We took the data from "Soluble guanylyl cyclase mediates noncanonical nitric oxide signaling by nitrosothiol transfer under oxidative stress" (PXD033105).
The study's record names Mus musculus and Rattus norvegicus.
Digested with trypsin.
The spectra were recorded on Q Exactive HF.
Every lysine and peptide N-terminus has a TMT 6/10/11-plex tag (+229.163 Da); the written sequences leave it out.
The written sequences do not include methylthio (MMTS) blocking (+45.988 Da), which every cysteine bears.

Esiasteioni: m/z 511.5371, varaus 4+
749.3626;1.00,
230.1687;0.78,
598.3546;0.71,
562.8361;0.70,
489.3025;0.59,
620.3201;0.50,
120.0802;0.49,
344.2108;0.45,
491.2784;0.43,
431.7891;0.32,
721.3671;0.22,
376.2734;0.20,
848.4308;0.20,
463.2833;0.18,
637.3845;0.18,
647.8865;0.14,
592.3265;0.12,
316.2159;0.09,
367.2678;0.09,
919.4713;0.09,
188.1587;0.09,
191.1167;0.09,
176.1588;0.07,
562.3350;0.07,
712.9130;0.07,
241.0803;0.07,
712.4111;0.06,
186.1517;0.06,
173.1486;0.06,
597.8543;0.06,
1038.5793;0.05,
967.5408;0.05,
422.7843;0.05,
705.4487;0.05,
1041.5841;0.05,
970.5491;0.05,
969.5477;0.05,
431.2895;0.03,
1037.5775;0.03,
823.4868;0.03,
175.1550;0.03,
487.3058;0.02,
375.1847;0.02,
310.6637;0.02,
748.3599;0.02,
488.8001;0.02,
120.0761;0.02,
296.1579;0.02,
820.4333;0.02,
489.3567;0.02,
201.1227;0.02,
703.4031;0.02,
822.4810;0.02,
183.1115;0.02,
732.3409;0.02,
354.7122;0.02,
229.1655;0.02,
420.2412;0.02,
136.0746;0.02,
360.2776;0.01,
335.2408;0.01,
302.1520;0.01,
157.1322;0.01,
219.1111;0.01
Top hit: NFEEVAFDEKK
Estimated confidence: 99%
Modifications: only the fixed ones; Elemental formula: C85[13C]12H150N17[15N]3O27; Explained intensity: 85%; Bond coverage: 10 of 10; Residues whose order the peaks leave open: none
Ions assigned:
749.3626;1.00 (b4),
230.1687;0.78 (whole tag),
598.3546;0.71 (y6^2),
562.8361;0.70 (y5^2),
489.3025;0.59 (y4^2),
620.3201;0.50 (b3),
120.0802;0.49 (Imm-F),
344.2108;0.45 (b1),
491.2784;0.43 (b2),
431.7891;0.32 (y3^2),
721.3671;0.22 (a4),
376.2734;0.20 (y1),
848.4308;0.20 (b5),
463.2833;0.18 (a2),
637.3845;0.18 (unknown),
647.8865;0.14 (y7^2),
592.3265;0.12 (a3),
316.2159;0.09 (a1),
367.2678;0.09 (y2^2),
919.4713;0.09 (b6),
188.1587;0.09 (unknown),
191.1167;0.09 (int AF-CO),
176.1588;0.07 (unknown),
562.3350;0.07 (unknown),
712.9130;0.07 (y8^2 M+1),
241.0803;0.07 (unknown),
712.4111;0.06 (y8^2),
186.1517;0.06 (unknown),
173.1486;0.06 (unknown),
597.8543;0.06 (unknown),
1038.5793;0.05 (unknown),
967.5408;0.05 (unknown),
422.7843;0.05 (y3-H2O^2),
705.4487;0.05 (unknown),
1041.5841;0.05 (unknown),
970.5491;0.05 (unknown),
969.5477;0.05 (unknown),
431.2895;0.03 (unknown),
1037.5775;0.03 (unknown),
823.4868;0.03 (unknown),
175.1550;0.03 (unknown),
487.3058;0.02 (int EK),
375.1847;0.02 (unknown),
310.6637;0.02 (unknown),
748.3599;0.02 (unknown),
488.8001;0.02 (unknown),
120.0761;0.02 (unknown),
296.1579;0.02 (unknown),
820.4333;0.02 (a5),
489.3567;0.02 (unknown),
201.1227;0.02 (unknown),
703.4031;0.02 (y8-H2O^2),
822.4810;0.02 (unknown),
183.1115;0.02 (unknown),
732.3409;0.02 (b4-NH3),
354.7122;0.02 (unknown),
229.1655;0.02 (unknown),
420.2412;0.02 (unknown),
136.0746;0.02 (unknown),
360.2776;0.01 (unknown),
335.2408;0.01 (unknown),
302.1520;0.01 (unknown),
157.1322;0.01 (unknown),
219.1111;0.01 (int AF)